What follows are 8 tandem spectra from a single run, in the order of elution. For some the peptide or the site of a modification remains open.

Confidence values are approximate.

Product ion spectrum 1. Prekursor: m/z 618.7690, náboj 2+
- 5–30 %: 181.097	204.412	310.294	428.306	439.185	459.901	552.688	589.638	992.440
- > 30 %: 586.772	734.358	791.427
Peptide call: M(+15.99)PEEPNFNSR (prob. 60%)
Peak labels: 181.097 b2-CH4SO, 439.185 b4-CH4SO, 586.772 parent-CH4SO 2+, 734.358 y6, 992.440 y8

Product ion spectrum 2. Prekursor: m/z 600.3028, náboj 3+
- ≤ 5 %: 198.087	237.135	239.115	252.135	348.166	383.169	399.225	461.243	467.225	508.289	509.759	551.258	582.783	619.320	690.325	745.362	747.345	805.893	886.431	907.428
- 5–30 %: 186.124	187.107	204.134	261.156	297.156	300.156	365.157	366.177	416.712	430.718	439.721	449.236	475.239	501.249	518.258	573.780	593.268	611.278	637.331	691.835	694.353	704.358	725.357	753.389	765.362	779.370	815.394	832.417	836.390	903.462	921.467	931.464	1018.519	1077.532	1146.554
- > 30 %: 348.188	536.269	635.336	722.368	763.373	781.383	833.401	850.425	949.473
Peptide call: GIEVHTGSPAQSVSTSGGK (prob. 99%)
Explained intensity: 88%; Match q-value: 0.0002; Protein: Protoporphyrinogen oxidase, putative (CT1898, Q8KB91); Order not shown by the fragments: G1-E3, H5-T6, G18-K19
Peak labels: 186.124 y2-H2O, 187.107 y2-NH3, 204.134 y2, 237.135 internal VH, 239.115 internal HT, 261.156 y3, 297.156 internal PAQ, 300.156 b3, 348.166 internal EVH-H2O, 348.188 y4, 366.177 internal EVH, 383.169 internal HTGS, 399.225 b4, 416.712 y9-H2O 2+, 430.718 b9-H2O 2+, 439.721 b9 2+, 449.236 y5, 467.225 internal EVHT, 475.239 b10 2+, 501.249 y11-NH3 2+, 509.759 y11 2+, 518.258 y6-H2O, 536.269 y6, 573.780 b12-H2O 2+, 582.783 b12 2+, 619.320 b6-H2O, 635.336 y7, 637.331 b6, 691.835 y15-H2O 2+, 694.353 b7, 704.358 y8-H2O, 722.368 y8, 753.389 a8, 763.373 b8-H2O, 781.383 b8, 805.893 y17-H2O 2+, 832.417 y9-H2O, 833.401 y9-NH3, 850.425 y9, 903.462 y10-H2O, 921.467 y10, 931.464 b10-H2O, 949.473 b10, 1018.519 y11, 1077.532 b11, 1146.554 b12-H2O

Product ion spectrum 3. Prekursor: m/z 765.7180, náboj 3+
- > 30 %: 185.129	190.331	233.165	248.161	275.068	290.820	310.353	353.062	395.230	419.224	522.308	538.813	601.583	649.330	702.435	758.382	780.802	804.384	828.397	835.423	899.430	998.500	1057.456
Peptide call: GGNAKLTDAQVGNAVAYM(+15.99)VGQSK (prob. 60%)
Peak labels: 419.224 y4, 649.330 b14 2+, 828.397 y7, 899.430 y8, 998.500 y9

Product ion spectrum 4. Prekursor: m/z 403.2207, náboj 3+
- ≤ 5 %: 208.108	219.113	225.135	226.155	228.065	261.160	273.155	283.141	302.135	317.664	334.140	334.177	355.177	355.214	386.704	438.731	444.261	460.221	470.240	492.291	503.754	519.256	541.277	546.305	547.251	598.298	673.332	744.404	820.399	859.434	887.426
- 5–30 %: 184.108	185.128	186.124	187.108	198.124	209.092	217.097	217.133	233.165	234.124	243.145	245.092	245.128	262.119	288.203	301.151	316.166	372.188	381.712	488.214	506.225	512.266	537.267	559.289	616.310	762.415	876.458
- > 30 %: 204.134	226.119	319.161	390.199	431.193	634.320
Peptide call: FPALNEFTIR (prob. 80%)
Peak labels: 186.124 y3-H2O 2+, 217.133 a2, 245.128 b2, 288.203 y2, 316.166 b3, 390.199 y6 2+

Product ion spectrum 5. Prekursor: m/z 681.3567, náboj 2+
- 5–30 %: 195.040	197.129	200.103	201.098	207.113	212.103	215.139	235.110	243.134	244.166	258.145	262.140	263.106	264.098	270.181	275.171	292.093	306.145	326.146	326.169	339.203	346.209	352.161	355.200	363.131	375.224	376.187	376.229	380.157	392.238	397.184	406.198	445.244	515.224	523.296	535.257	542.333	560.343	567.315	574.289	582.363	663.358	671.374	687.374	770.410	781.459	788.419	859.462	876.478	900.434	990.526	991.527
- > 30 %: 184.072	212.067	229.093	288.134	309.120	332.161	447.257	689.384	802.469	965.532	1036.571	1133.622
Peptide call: NNPAYLELTAQK (prob. 99%)
Explained intensity: 66%; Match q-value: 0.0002; Protein: FusA/NodT family protein (CT0376, Q8KFF1); Order not shown by the fragments: Q11-K12
Peak labels: 197.129 internal LT-H2O, 200.103 internal AQ, 201.098 a2, 207.113 internal AY-CO, 212.067 b2-NH3, 212.103 internal NP, 215.139 internal LT, 229.093 b2, 235.110 internal AY, 243.134 internal LE, 258.145 y2-NH3, 275.171 y2, 309.120 b3-NH3, 326.146 b3, 332.161 internal PAY, 346.209 y3, 380.157 b4-NH3, 397.184 b4, 406.198 internal YLE, 445.244 internal PAYL, 447.257 y4, 542.333 y5-H2O, 560.343 y5, 567.315 y10 2+, 574.289 internal PAYLE, 671.374 y6-H2O, 687.374 internal PAYLEL, 689.384 y6, 802.469 y7, 965.532 y8, 1036.571 y9, 1133.622 y10

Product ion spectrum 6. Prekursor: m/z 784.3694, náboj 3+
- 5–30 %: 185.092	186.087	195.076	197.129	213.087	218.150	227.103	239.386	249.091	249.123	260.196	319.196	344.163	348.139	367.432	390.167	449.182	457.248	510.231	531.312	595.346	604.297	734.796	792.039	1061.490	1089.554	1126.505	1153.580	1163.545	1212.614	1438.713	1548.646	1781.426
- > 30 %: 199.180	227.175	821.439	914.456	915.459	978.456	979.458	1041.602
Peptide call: VPDSM(+15.99)KFTFEGQM(+15.99)PEYLTAK (prob. 90%)
Explained intensity: 15%; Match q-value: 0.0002; Protein: 3-isopropylmalate dehydratase, large subunit, putative (CT0614, Q8KER8); Order not shown by the fragments: D3-M13, P14-E15, Y16-L17, A19-K20
Peak labels: 197.129 b2, 218.150 y2, 319.196 y3, 595.346 y5, 821.439 y7, 1089.554 y10-CH4SO, 1126.505 y19 2+

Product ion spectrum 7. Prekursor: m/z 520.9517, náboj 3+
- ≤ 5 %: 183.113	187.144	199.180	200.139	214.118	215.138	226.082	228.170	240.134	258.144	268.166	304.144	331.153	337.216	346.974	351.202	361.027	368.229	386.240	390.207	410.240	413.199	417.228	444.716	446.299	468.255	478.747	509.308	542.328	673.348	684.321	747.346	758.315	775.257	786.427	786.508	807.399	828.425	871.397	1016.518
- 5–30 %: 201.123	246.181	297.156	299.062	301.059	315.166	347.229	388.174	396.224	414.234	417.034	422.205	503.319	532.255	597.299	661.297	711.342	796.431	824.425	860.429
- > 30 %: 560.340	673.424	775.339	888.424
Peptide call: M(+15.99)RLDENLIGGVTVK (prob. 99%)
Explained intensity: 76%; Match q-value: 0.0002; Protein: ATP synthase subunit delta (atpH, Q8KGF0); Order not shown by the fragments: M1-R2, V13-K14
Peak labels: 183.113 internal VT-H2O, 201.123 internal VT, 214.118 internal GGV, 215.138 y4-NH3 2+, 228.170 y2-H2O, 240.134 internal GVT-H2O, 246.181 y2, 258.144 internal GVT, 304.144 b2, 315.166 internal GGVT, 331.153 b5 2+, 337.216 y7 2+, 347.229 y3, 388.174 b6 2+, 417.228 b3, 444.716 b7 2+, 446.299 y4, 468.255 b4-CH4SO, 503.319 y5, 532.255 b4, 542.328 y6-H2O, 560.340 y6, 597.299 b5-CH4SO, 661.297 b5, 673.424 y7, 711.342 b6-CH4SO, 747.346 a6, 758.315 b6-NH3, 775.339 b6, 786.508 y8, 824.425 b7-CH4SO, 860.429 a7, 871.397 b7-NH3, 888.424 b7

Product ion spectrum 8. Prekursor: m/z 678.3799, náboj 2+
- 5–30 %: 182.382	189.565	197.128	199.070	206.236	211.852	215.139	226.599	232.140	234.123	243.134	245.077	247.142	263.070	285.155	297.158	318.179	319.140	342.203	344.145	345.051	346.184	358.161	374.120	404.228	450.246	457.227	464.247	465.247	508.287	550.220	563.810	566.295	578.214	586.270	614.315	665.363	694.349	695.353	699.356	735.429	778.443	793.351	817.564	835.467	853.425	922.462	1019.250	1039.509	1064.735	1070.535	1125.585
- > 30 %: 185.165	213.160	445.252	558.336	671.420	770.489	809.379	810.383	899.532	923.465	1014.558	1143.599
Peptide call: VLEDEVLLVNGR (prob. 99%)
Explained intensity: 52%; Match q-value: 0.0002; Protein: Transferase (CT1566, Q8KC60); Order not shown by the fragments: V1-L2, G11-R12
Peak labels: 185.165 a2, 213.160 b2, 215.139 internal LE-CO, 232.140 y2, 243.134 internal LE, 245.077 internal ED, 342.203 b3, 344.145 internal DEV, 346.184 y3, 358.161 internal LED, 374.120 internal EDE, 445.252 y4, 457.227 b4, 558.336 y5, 586.270 b5, 671.420 y6, 770.489 y7, 899.532 y8, 1014.558 y9, 1125.585 y10-H2O, 1143.599 y10
Likely interfering peptide: M(+15.99)DSDLIVTFGGGK (2+), giving 263.070 b2, 318.179 y4, 465.247 y5, 566.295 y6, 578.214 b5, 665.363 y7, 778.443 y8

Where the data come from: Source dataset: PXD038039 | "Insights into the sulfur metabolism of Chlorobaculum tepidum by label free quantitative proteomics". Derived from Chlorobaculum tepidum TLS. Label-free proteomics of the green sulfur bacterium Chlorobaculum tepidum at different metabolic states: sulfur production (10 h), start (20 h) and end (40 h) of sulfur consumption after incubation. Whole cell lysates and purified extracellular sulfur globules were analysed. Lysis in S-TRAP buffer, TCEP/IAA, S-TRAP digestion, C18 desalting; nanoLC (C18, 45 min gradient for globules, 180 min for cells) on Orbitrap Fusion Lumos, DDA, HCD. Sample conditions: material: extracellular sulfur globules; time: 20 hours post incubation. Proteins were proteolysed with trypsin. Dissociation method: HCD.